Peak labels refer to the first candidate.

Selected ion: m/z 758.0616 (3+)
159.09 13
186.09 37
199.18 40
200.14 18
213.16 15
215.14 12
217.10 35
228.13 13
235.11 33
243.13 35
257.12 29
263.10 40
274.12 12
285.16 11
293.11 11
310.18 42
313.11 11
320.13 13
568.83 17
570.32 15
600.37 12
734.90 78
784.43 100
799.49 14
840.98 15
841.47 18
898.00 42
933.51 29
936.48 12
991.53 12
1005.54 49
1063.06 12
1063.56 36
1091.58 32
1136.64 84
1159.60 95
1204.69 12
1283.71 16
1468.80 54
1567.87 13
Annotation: {"310.18": "y2+ +YK", "570.32": "y4+ +FL", "1136.64": "y9+", "568.83": "y9++", "1283.71": "y10+ +F", "1468.80": "y12+ +GQ", "734.90": "y12++", "1567.87": "y13+ +V", "784.43": "y13++", "840.98": "y14++ +L", "898.00": "y15++ +N", "933.51": "y16++ +A", "1005.54": "y18++ +GS", "1063.06": "y19++ +D", "263.10": "b2+ +FD", "320.13": "b3+ +G", "235.11": "a2+", "186.09": "internal AN", "200.14": "internal NL-CO", "213.16": "internal LV", "228.13": "internal NL", "285.16": "internal VGQ"}
Suggested sequence: FDGSANLVGQFPVVRDFLYK (prob. 99%)
Modifications: none
Monoisotopic mass: 2271.1688 Da
Precursor error: -2.6 ppm
Share of listed intensity explained: 63%
From protein: Collagen alpha-3(VI) chain (COL6A3, P12111)
Residues: 842-861
Taxon: Homo sapiens
Observed mass: 2271.163 Da
Order taken from the database: G9-Q10, P12-D16, F17-L18, Y19-K20

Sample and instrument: The origin of the sample is Homo sapiens. The sample: material: lung tissue; clinical group: adjacent non-malignant lung tissue; method: nanoLC-MS/MS, Q Exactive Plus, data-dependent, label-free. MS/MS fragmentation: HCD.